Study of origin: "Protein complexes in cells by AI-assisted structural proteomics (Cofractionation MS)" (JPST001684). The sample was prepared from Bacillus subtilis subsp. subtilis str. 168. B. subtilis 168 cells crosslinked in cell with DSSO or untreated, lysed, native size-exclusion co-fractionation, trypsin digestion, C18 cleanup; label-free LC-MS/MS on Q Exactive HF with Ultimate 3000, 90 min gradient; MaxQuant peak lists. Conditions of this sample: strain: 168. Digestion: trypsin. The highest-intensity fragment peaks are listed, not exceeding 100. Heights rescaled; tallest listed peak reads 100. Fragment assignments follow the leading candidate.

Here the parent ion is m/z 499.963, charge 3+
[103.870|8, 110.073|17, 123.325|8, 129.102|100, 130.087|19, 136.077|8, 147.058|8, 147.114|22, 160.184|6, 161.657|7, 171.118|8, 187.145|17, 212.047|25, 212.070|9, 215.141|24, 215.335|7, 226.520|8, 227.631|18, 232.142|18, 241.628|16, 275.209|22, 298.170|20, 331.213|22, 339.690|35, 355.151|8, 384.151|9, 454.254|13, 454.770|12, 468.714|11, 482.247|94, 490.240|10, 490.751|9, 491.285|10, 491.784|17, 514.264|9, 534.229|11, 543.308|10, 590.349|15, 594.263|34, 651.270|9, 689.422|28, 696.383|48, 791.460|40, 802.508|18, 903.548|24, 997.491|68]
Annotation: Imm-H = 110.073, y1-18 = 129.102, y1-17 = 130.087, y1 = 147.114, int(IT-28) = 187.145, int(IT) = 215.141, b4^2 = 241.628, y2 = 275.209, b5^2 = 298.170, b6-18^2 = 339.690, a4 = 454.254, b8^2 = 454.770, b4 = 482.247, y4 = 491.285, y5 = 590.349, y6 = 689.422, b6 = 696.383, b7-18 = 791.460, y7 = 802.508, y8 = 903.548
Peptide call: RTSHITIVVSEKK
Estimated confidence: 99%
PTMs: none; Protein's organism: Bacillus subtilis; Measured neutral mass: 1496.867 Da; Order taken from the database: R1-H4, S10-E11